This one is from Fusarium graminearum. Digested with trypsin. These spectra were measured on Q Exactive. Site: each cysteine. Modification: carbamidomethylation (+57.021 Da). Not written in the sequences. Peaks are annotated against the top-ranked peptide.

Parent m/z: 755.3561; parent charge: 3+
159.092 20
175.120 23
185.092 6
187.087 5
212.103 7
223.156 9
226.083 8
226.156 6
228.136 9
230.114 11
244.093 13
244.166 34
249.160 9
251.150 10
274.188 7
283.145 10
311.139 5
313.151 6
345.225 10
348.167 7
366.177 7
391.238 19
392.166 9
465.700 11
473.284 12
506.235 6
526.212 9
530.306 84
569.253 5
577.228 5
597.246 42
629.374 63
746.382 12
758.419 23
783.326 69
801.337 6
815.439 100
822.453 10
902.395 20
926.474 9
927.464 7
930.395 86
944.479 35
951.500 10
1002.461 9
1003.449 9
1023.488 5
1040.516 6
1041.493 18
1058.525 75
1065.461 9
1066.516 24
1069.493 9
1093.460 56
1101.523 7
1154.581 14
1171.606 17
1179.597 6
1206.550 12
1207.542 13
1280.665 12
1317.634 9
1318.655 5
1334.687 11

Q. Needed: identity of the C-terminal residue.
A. R = arginine.

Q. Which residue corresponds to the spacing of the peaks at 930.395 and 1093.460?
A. Peak-to-peak difference 163.065; matches tyrosine (Y), residue mass 163.063.

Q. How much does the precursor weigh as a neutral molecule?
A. 2263.046 Da [(m/z − 1.00728) × 3].

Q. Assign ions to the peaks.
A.
imm. W	159.092
y1	175.120
a2	223.156
internal NE-H2O	226.083
internal LN	228.136
internal NE	244.093
b2	251.150
y2	274.188
internal FY-CO	283.145
internal FY	311.139
y3	345.225
b3-H2O	348.167
b3	366.177
b6++	392.166
b7++	465.700
y4	473.284
b4	526.212
y5	530.306
a5	569.253
b5	597.246
y6	629.374
y7	758.419
b6	783.326
y8	815.439
a7	902.395
y9-H2O	926.474
y9-NH3	927.464
b7	930.395
y9	944.479
y10-H2O	1040.516
y10-NH3	1041.493
y10	1058.525
a8	1065.461
b8	1093.460
y11-NH3	1154.581
y11	1171.606
b9	1206.550
b9 isotope	1207.542

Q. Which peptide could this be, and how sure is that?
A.
1. HLDCAWFYLNEGEVGQAVR (confidence 0.99)
Further peaks fit a co-eluting peptide: QTTLDEFNAVFPK (2+, m/z 755.38): b2 230.114, y2 244.166, y3 391.238, y7 822.453, y8 951.500, y9 1066.516